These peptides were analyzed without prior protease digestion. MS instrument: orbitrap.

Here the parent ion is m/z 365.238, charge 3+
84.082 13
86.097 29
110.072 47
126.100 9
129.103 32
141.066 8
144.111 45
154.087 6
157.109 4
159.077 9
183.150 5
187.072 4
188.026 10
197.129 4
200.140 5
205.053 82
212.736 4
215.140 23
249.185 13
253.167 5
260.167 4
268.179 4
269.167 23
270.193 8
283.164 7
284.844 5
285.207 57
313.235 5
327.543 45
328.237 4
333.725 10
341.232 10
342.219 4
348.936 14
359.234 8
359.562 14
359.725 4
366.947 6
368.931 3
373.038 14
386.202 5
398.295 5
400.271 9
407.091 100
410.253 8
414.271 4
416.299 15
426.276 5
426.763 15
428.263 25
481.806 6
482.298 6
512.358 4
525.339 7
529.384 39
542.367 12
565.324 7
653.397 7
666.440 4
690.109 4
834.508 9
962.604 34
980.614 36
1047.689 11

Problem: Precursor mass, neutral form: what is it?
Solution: Using (m/z − 1.00728) × 3, the mass is 1092.692 Da.

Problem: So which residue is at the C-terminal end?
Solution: Leucine or isoleucine (L/I)

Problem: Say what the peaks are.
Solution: y3 = 416.30; y4 = 529.38; y5 = 666.44; y5^2+ = 333.73; b2 = 270.19; b3 = 341.23; b4 = 428.26; b5 = 565.32; b5^2+ = 283.16; b7 = 834.51; b8 = 962.60; b8^2+ = 481.81; y3-17^2+ = 200.14; y4-17 = 512.36; b2-17 = 253.17; b4-18 = 410.25; a3 = 313.24; a4 = 400.27; precursor-18^3+ = 359.23; precursor-17^3+ = 359.56; imm. K-17 = 84.08; imm. L/I = 86.10; imm. H = 110.07

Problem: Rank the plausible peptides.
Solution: RLASHLRKL, 0.99